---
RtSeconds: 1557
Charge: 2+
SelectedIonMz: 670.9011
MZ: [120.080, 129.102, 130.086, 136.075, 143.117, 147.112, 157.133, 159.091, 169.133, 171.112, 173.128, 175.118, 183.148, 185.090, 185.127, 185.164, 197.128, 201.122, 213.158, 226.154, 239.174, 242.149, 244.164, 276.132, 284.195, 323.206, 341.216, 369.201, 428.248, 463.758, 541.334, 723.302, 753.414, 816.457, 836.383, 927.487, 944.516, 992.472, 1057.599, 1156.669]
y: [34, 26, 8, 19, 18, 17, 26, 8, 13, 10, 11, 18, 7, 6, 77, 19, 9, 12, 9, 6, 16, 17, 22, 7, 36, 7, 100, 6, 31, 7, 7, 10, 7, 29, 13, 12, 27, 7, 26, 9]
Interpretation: IAVIQFQISPPK, 99%
Modifications: none; Elemental formula: C64H105N15O16; Error: +1.0 ppm; Bonds covered: 9 of 11
Annotation: y1 at 147.112; y2 at 244.164; y3 at 341.216; y4 at 428.248; y5 at 541.334; y7 at 816.457; y8 at 944.516; y9 at 1057.599; y10 at 1156.669; b2 at 185.127; b3 at 284.195; y1-H2O at 129.102; y1-NH3 at 130.086; y2-H2O at 226.154; y3-H2O at 323.206; y8-NH3 at 927.487; y8-H2O++ at 463.758; a2 at 157.133; internal AV-CO at 143.117; internal AV at 171.112; internal IS-CO at 173.128; internal SP at 185.090; internal VI-CO at 185.164; internal IS at 201.122; internal VI at 213.158; internal IQ at 242.149; internal QF at 276.132; F immonium at 120.080

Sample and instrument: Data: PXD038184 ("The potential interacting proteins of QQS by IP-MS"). Sample: Arabidopsis thaliana. Conditions of this sample: material: anthers; time: flower stage 12-15; extract: immunoprecipitate. Digest: trypsin. Instrument: LTQ (fragmentation by HCD).